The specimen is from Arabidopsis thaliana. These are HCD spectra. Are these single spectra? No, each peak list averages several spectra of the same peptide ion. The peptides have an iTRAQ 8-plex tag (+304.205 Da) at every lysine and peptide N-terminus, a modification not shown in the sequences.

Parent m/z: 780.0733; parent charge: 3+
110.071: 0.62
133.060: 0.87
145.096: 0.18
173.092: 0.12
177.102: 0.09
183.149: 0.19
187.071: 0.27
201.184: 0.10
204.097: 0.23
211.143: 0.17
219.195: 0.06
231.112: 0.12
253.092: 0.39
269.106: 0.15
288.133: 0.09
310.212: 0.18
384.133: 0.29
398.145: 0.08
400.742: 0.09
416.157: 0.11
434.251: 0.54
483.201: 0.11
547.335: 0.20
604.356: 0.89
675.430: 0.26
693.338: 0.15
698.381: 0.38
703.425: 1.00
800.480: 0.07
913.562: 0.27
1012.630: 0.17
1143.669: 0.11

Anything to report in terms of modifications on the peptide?
None to report.

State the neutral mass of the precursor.
Result 2337.198 Da; calc: (m/z − 1.00728) × 3.

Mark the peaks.
y(1) +N at 133.060; y(2) +A at 204.097; b(1) +E at 434.251; b(2) +L at 547.335; b(3) +G at 604.356; b(4) +V at 703.425; b(5) +P at 800.480; b(6) +I at 913.562; b(7) +V at 1012.630; b(8) +M at 1143.669; b(10)(2+) +HD at 698.381; y(2)-NH3 at 187.071; a(4) at 675.430; internal TA-CO at 145.096; internal TA at 173.092; internal PI-CO at 183.149; internal PI at 211.143; internal VM at 231.112; internal HD at 253.092; internal MH at 269.106; internal VPI at 310.212; internal MHD at 384.133; internal HDY at 416.157; internal VMHD at 483.201; internal PIVMHD at 693.338; Imm-H at 110.071

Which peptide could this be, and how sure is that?
ELGVPIVMHDYLTGGFTAN
Reliability: almost certain

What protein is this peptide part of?
Ribulose bisphosphate carboxylase large chain (rbcL, O03042), residues 259 to 277.

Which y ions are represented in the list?
y1 and y2.

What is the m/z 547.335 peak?
The peak at m/z 547.335 is the ion b(2), which here means the first 2 residues (EL), charge 1+.